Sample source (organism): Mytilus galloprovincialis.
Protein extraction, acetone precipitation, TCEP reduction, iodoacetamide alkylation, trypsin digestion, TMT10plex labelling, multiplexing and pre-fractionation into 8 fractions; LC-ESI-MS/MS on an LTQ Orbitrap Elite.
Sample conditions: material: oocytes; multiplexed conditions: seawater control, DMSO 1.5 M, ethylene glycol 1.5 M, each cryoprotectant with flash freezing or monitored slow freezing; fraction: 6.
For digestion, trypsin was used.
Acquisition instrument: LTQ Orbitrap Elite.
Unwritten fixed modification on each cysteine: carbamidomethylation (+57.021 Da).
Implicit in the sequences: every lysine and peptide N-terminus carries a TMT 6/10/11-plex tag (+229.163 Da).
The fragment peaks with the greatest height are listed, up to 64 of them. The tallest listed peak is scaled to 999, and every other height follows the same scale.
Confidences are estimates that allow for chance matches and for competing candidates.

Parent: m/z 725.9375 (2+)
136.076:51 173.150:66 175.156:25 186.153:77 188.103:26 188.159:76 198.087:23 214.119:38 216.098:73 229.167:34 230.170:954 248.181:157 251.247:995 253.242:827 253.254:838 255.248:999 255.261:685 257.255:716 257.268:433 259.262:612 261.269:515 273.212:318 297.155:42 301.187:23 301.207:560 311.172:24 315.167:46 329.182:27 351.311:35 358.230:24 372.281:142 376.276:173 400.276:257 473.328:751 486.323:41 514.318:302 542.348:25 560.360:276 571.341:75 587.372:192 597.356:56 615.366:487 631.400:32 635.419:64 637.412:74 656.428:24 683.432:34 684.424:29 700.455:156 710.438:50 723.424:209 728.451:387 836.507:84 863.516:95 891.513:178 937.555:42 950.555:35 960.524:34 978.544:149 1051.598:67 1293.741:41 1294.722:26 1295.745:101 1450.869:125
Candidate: AVNTLYSPK
Certainty: near certain
Alternatives: none found
Modifications: only the fixed ones
Formula: C61[13C]8H113N13[15N]2O18
Theoretical neutral mass: 1449.8597 Da
Precursor mass error: +0.5 ppm
Matched intensity: 45%
Protein match: Obscurin-RhoGEF (MGAL_10B050380, A0A8B6D3Z8)
Position in protein: 2239-2247
Observed mass: 1449.860 Da
Labelled peaks:
136.076:51(Imm-Y) 173.150:66(n/a) 175.156:25(n/a) 186.153:77(n/a) 188.103:26(n/a) 188.159:76(n/a) 198.087:23(n/a) 214.119:38(n/a) 216.098:73(n/a) 229.167:34(n/a) 230.170:954(cleaved tag) 248.181:157(n/a) 251.247:995(n/a) 253.242:827(n/a) 253.254:838(n/a) 255.248:999(n/a) 255.261:685(n/a) 257.255:716(n/a) 257.268:433(n/a) 259.262:612(n/a) 261.269:515(n/a) 273.212:318(a1) 297.155:42(internal VNT-H2O) 301.187:23(n/a) 301.207:560(b1) 311.172:24(internal NTL-H2O) 315.167:46(internal VNT) 329.182:27(internal NTL) 351.311:35(n/a) 358.230:24(n/a) 372.281:142(a2) 376.276:173(y1) 400.276:257(b2) 473.328:751(y2) 486.323:41(a3) 514.318:302(b3) 542.348:25(y3-H2O) 560.360:276(y3) 571.341:75(n/a) 587.372:192(a4) 597.356:56(b4-H2O) 615.366:487(b4) 631.400:32(n/a) 635.419:64(n/a) 637.412:74(n/a) 656.428:24(n/a) 683.432:34(n/a) 684.424:29(n/a) 700.455:156(a5) 710.438:50(b5-H2O) 723.424:209(y4) 728.451:387(b5) 836.507:84(y5) 863.516:95(a6) 891.513:178(b6) 937.555:42(y6) 950.555:35(a7) 960.524:34(n/a) 978.544:149(b7) 1051.598:67(y7) 1293.741:41(n/a) 1294.722:26(n/a) 1295.745:101(n/a) 1450.869:125(prec)